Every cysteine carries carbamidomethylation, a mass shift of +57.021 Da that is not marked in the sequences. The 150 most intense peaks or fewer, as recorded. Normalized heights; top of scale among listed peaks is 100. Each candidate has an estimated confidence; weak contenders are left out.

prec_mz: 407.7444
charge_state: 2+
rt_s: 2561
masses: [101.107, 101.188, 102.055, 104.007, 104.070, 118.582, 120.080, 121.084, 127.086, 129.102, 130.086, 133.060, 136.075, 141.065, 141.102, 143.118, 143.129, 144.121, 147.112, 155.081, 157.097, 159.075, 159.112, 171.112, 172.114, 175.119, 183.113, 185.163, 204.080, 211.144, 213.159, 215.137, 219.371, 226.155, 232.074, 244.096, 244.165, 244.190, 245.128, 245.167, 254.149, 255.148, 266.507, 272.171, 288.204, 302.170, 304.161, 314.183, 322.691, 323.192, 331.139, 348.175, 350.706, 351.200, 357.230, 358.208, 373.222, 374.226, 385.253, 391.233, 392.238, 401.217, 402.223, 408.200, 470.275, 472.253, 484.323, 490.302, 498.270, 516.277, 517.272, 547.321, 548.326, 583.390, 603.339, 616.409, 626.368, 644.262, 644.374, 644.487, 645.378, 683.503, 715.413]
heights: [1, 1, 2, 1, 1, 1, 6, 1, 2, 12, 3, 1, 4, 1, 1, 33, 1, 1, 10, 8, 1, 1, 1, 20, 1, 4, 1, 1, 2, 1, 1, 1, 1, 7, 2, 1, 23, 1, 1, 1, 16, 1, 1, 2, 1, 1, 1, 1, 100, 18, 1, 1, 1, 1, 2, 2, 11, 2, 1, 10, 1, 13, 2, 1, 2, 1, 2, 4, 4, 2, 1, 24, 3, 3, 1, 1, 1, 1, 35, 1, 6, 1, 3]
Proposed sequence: VAPGVFPK
Est. probability: 0.99
PTMs: none; Formula: C40H63N9O9; Error: -0.8 ppm; Matched intensity: 86%; Bond coverage: 7 of 7; Neutral mass: 813.474 Da; Stretches of unproven order: none
Interpreted peaks: 147.112 -> y1, 244.165 -> y2, 391.233 -> y3, 490.302 -> y4, 547.321 -> y5, 644.374 -> y6, 322.691 -> y6++, 715.413 -> y7, 358.208 -> y7++, 171.112 -> b2, 129.102 -> y1-H2O, 130.086 -> y1-NH3, 226.155 -> y2-H2O, 373.222 -> y3-H2O, 143.118 -> a2, 127.086 -> internal-PG-CO, 155.081 -> internal-PG, 157.097 -> internal-GV, 245.128 -> internal-FP, 254.149 -> internal-PGV, 401.217 -> internal-PGVF, 498.270 -> internal-PGVFP, 101.107 -> immonium K, 120.080 -> immonium F, 121.084 -> immonium F isotope, 144.121 -> a2 isotope, 172.114 -> b2 isotope, 245.167 -> y2 isotope, 323.192 -> y6++ isotope, 374.226 -> y3-H2O isotope, 392.238 -> y3 isotope, 402.223 -> internal-PGVF isotope, 548.326 -> y5 isotope, 645.378 -> y6 isotope

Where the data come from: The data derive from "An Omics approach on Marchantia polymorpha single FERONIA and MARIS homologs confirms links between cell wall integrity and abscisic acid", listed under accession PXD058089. Sampled organism(s): Marchantia polymorpha. Sample conditions: run type: fraction series; material: thallus with rhizoids; pooled conditions: Tak-1, Tak-2, Mpfer-1, Mpmri-1; extract: strong cation exchange fractionation; fraction: SCX fraction 6. Proteins were proteolysed with trypsin. Fragmentation was carried out by HCD, with Q Exactive Plus as the instrument.